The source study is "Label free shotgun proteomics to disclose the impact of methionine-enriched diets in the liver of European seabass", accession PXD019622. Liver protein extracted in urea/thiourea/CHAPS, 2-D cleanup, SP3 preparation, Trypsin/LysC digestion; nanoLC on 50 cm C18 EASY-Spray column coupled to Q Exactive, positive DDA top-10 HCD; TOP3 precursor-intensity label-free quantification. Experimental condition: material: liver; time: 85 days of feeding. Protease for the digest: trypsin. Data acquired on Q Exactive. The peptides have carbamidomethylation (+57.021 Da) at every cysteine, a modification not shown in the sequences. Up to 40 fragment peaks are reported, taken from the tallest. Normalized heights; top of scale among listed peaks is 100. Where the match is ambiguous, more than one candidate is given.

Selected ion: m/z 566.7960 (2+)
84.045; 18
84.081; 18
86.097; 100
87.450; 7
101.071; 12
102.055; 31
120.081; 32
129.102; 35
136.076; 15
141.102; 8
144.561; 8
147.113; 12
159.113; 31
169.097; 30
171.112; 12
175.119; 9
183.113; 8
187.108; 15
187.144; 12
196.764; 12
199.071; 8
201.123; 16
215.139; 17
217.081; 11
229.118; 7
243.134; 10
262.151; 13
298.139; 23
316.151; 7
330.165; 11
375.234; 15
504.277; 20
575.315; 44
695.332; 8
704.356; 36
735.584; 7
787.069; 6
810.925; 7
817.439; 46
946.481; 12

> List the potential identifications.
* VSELEAEISR: 99%

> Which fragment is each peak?
86.097  immonium L/I
817.439  y7
575.315  y5
704.356  y6
159.113  a2
102.055  immonium E
169.097  b2-H2O
298.139  b3-H2O
504.277  y4
84.045  immonium E-H2O
215.139  int(EL-CO)
201.123  int(IS)
187.108  b2
375.234  y3
262.151  y2
946.481  y8
330.165  int(SEL)
217.081  int(SE)
243.134  int(EL)
175.119  y1
199.071  int(SE-H2O)
183.113  int(IS-H2O)
316.151  b3

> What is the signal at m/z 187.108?
m/z 187.108, ion b2, the first 2 residues (VS), charge 1+.

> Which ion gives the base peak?
m/z 86.097 is identified as immonium L/I, representing the immonium ion of leucine or isoleucine.